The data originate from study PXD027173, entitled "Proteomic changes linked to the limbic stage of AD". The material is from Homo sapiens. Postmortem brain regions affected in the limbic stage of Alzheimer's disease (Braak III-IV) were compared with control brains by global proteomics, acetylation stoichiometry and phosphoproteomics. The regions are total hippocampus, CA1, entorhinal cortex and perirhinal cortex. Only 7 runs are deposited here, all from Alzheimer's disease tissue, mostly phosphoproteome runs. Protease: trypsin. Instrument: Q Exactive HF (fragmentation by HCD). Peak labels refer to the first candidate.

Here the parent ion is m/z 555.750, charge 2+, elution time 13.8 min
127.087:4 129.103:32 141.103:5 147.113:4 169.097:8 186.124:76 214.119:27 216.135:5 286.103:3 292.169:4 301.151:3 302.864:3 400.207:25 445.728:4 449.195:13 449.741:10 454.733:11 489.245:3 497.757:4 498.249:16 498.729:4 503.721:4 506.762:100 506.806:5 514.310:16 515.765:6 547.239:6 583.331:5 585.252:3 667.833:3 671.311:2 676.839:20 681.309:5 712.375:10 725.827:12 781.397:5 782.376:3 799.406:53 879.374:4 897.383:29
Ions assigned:
y1-H2O	129.103
y1	147.113
a2	186.124
b2	214.119
y5-H3PO4(2+)	292.169
b3	301.151
y7-H3PO4(2+)	400.207
y7(2+)	449.195
y8-H3PO4(2+)	449.741
y8(2+)	498.729
p-H3PO4(2+)	506.762
y4	514.310
p-NH3(2+)	547.239
y5-H3PO4	583.331
y5	681.309
y6-H3PO4	712.375
y7-H3PO4	799.406
y7-H2O	879.374
y7	897.383
Peptide call: NVSES[Phospho]PNRK
Conf.: 0.99
Modifications: phosphorylation on S5
Chemical formula: C41H72N15O19P
Calculated monoisotopic mass: 1109.4867 Da
Bonds covered: 6 of 8
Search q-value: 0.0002
Source protein: Peptidyl-prolyl cis-trans isomerase G (PPIG, Q13427)
Position in protein: 411-419
Taxon: Homo sapiens
Observed mass: 1109.485 Da
Order not shown by the fragments: P6-R8